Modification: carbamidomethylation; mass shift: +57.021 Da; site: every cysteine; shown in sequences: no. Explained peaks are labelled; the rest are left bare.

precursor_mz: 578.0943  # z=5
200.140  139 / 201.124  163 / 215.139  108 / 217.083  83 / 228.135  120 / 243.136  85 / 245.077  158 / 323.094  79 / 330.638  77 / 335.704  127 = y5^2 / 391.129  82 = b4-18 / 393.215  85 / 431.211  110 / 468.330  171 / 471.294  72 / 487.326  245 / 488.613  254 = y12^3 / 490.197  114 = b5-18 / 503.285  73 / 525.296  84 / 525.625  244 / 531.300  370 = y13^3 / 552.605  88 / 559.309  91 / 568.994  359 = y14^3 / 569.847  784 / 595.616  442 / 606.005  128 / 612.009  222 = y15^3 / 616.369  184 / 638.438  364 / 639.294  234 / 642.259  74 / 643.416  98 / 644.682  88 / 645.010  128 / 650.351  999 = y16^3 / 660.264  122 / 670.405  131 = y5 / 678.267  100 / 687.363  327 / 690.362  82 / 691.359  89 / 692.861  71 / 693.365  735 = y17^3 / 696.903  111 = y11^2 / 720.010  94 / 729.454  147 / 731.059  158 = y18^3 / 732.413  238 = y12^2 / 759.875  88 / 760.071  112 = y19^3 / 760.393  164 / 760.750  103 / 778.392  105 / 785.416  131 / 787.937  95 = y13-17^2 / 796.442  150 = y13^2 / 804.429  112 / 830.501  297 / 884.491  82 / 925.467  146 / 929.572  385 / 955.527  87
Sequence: SSM[Oxidation]SVTSLEDELQASIQRTHPEIRR
Confidence in the match: 0.90
Modifications: oxidation on M3 | Calculated monoisotopic mass: 2885.4301 Da | Precursor mass error: +1.7 ppm | Intensity explained: 36% | Bonds covered: 10 of 24 | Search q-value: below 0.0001 | Protein: Sideroflexin-1 (Sfxn1, Q99JR1) | Observed mass: 2885.435 Da | Residues whose order the peaks leave open: S1-T6, S15-H20, P21-R25
Likely also present: QVVTLLNELK, 2+, precursor 578.85. Ions: 228.135 b2, 503.285 y4, 616.369 y5, 729.454 y6, 830.501 y7, 929.572 y8

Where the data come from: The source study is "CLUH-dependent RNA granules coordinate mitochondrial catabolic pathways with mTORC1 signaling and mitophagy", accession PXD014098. This sample is of Mus musculus origin. Sample details: material: primary hepatocytes; genotype: liver-specific Cluh knockout. The protease used was trypsin. Mass spectrometer: Q Exactive. Fragmentation method: HCD.